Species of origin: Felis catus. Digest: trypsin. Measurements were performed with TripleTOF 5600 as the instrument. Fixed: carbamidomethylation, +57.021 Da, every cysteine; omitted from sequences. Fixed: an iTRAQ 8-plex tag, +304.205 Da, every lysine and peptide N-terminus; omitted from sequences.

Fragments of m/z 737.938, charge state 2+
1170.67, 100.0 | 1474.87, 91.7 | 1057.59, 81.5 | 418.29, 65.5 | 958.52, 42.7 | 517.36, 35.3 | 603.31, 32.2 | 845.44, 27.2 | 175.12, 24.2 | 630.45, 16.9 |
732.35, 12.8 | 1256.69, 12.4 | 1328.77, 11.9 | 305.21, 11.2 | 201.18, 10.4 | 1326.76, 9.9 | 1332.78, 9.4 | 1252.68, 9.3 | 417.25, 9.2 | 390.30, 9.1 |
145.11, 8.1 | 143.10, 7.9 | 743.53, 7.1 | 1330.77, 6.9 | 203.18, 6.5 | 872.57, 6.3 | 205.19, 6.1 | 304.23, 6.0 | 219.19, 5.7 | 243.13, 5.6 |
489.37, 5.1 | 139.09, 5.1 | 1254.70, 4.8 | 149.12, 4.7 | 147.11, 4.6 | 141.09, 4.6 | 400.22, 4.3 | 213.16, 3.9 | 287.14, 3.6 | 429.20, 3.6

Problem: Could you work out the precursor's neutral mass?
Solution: 1473.861 Da, obtained as 2 × (m/z − 1.00728).

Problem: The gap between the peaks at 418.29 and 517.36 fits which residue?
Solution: The step is 99.07; valine (V) has residue mass 99.07 and matches it.

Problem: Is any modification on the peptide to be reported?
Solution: No reportable modification.

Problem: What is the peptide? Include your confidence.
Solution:
* LVILEGELER	99%

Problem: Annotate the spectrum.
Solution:
175.12: y_1
213.16: int VI
243.13: int LE
287.14: y_2-NH3
305.21: cleaved tag
390.30: a_1
400.22: y_3-NH3
417.25: y_3
418.29: b_1
429.20: int LEGE
489.37: a_2
517.36: b_2
603.31: y_5
630.45: b_3
732.35: y_6
743.53: b_4
845.44: y_7
872.57: b_5
958.52: y_8
1057.59: y_9
1474.87: prec